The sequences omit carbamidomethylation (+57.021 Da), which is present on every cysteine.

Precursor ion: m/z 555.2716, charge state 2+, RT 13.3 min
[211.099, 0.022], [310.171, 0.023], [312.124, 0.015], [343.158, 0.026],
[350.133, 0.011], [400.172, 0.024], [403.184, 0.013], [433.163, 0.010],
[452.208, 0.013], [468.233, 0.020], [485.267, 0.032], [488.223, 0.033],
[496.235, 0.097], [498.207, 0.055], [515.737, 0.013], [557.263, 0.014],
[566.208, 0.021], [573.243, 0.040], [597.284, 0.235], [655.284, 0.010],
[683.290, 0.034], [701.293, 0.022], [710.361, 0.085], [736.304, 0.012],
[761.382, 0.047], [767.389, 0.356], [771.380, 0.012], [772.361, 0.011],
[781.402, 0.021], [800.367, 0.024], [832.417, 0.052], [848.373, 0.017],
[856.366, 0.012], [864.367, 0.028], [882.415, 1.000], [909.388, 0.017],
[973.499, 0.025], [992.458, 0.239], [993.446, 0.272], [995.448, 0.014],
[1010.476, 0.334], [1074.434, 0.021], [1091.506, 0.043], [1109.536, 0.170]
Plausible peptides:
  VQDGLTGEYK	0.99
Molecular formula: C48H76N12O18
Theoretical neutral mass: 1108.5401 Da
Mass error: -10.3 ppm
Explained intensity: 81%
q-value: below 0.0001
From protein: Protein kinase domain-containing protein (PDIGIT_LOCUS6275, A0A9W4UDX2)
Location: 22-31
Measured neutral mass: 1108.529 Da
Order not shown by the fragments: G7-E8, Y9-K10
Labelled peaks: 310.171 (y2) | 496.235 (y4) | 597.284 (y5) | 710.361 (y6) | 767.389 (y7) | 882.415 (y8) | 1010.476 (y9) | 343.158 (b3) | 400.172 (b4) | 800.367 (b8) | 992.458 (y9-18) | 993.446 (y9-17) | 1109.536 (prec) | 350.133 (internal-GEY)

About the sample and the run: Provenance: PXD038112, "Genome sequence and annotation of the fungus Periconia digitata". The specimen is from Periconia digitata. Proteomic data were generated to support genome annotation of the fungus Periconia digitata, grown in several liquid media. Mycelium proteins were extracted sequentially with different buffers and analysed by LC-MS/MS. Sample conditions: strain: Y3 (CNCM I-4278); material: mycelium. Enzyme used for proteolysis: trypsin. Instrument = timsTOF Pro.